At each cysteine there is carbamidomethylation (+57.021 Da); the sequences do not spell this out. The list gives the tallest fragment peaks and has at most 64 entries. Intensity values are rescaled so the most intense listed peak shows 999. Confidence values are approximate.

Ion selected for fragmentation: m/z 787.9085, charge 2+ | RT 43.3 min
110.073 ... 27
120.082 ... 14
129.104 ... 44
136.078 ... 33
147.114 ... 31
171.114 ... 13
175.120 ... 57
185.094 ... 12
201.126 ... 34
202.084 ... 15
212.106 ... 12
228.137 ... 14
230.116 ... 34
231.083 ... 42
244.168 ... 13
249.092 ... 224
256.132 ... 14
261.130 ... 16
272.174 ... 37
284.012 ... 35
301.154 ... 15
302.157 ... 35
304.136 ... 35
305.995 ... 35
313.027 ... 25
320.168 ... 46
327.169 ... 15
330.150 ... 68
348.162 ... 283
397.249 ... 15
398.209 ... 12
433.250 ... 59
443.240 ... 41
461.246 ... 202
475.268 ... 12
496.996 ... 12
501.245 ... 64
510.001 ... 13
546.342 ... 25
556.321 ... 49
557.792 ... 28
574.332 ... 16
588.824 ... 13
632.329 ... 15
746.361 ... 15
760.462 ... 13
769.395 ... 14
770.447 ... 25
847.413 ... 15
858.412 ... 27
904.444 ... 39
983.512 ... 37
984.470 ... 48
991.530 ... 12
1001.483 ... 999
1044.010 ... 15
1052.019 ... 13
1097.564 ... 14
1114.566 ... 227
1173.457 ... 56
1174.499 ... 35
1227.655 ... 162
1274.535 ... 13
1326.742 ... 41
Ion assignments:
- 175.12: y1
- 746.36: y6
- 847.41: y7
- 1001.48: y9
- 501.25: y9++
- 1114.57: y10
- 557.79: y10++
- 1227.66: y11
- 249.09: b2
- 348.16: b3
- 461.25: b4
- 574.33: b5
- 185.09: b2-CH4SO
- 231.08: b2-H2O
- 330.15: b3-H2O
- 397.25: b4-CH4SO
- 443.24: b4-H2O
- 556.32: b5-H2O
- 320.17: a3
- 433.25: a4
- 201.13: internal TV
- 202.08: internal NS
- 256.13: internal PGT
Putative peptide: M(ox)TVILPGTNSQNQR, 99%
Modifications: oxidation on M1; Molecular formula: C64H111N21O23S; Monoisotopic mass: 1573.7882 Da; Error: +9.0 ppm; Share of listed intensity explained: 73%; Bond coverage: 7 of 13; Neutral mass: 1573.802 Da; Order not fixed by the main ion series: M1-T2, P6-G7, N9-Q13

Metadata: The sample analysed here came from Homo sapiens. Protein cleavage by trypsin. Fragmentation was done with HCD.